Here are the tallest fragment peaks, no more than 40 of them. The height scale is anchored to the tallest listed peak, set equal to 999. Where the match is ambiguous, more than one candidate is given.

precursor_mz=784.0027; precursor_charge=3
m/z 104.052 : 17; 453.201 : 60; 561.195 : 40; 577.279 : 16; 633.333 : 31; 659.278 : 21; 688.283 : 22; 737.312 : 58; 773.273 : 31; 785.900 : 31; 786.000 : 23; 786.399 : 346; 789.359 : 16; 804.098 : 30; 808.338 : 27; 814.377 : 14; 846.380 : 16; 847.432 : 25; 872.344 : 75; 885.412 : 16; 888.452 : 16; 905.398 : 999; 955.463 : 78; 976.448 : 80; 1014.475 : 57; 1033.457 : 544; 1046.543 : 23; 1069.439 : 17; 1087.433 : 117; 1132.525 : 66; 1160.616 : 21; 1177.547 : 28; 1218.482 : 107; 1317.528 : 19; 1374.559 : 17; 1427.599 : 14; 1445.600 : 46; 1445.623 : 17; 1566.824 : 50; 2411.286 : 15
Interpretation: MNAEDPDVGTGMVGAPAC[+57.0215]GDVMR
How sure: medium, 70%
Other contenders: MDAQDPDVGTGMVGAPAC[+57.0215]GDVMR (very low, 30%)
Observed mass: 2348.986 Da
Interpreted peaks, assuming the first:
ion	m/z
y_5+	577.279
y_6+ +C[+57.0215]	737.312
y_7+ +A	808.338
y_8+ +P	905.398
y_8++	453.201
y_9+ +A	976.448
y_10+ +G	1033.457
y_11+ +V	1132.525
y_16++	789.359
b_5+	561.195
b_7+ +PD	773.273
b_8+ +V	872.344
b_11+ +GTG	1087.433
b_12+ +M	1218.482
b_13+ +V	1317.528
b_14+ +G	1374.559
b_15+ +A	1445.600
b_11-H2O+	1069.439
b_15-H2O+	1427.599
imm. M	104.052

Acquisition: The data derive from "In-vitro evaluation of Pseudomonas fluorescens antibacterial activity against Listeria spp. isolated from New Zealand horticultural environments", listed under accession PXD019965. Sample from Pseudomonas fluorescens. Recorded for this sample: material: cells; medium: BHI broth; time: 24 h growth; extract: whole-cell lysate, tryptic digest. The digest was prepared with trypsin. The measurements were made on TripleTOF 6600.